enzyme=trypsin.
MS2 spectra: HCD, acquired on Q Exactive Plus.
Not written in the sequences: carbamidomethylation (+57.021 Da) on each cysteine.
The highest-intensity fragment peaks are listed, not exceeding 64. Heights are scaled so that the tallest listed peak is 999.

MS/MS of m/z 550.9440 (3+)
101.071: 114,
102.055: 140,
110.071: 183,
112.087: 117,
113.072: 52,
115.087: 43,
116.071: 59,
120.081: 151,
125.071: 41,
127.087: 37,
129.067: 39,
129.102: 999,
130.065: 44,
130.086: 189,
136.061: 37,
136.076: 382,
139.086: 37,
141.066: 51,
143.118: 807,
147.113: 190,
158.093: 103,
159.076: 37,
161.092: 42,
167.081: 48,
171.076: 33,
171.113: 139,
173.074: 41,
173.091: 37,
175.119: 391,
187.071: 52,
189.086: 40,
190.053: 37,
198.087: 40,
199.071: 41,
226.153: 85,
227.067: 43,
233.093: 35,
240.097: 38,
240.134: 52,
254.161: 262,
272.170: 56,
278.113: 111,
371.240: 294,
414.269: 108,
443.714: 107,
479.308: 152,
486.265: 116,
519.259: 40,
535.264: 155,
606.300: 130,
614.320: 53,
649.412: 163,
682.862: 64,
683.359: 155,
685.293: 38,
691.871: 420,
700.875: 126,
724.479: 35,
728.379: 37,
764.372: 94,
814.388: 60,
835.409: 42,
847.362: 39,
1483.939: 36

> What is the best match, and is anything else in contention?
GLPRPKS[Phospho]AGTATQMR
Match confidence: 0.99
Competing matches: nothing close

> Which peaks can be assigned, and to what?
101.071  immonium Q
112.087  immonium R-NH3
143.118  a2+
158.093  y1-NH3+
171.113  b2+
175.119  y1+
479.308  PRPK internal
535.264  y4+
606.300  y5+
649.412  b6+
691.871  y13-H3PO4++
764.372  y7+
835.409  y8+

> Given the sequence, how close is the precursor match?
Calculated m/z 550.9430 implies an error of +1.8 ppm.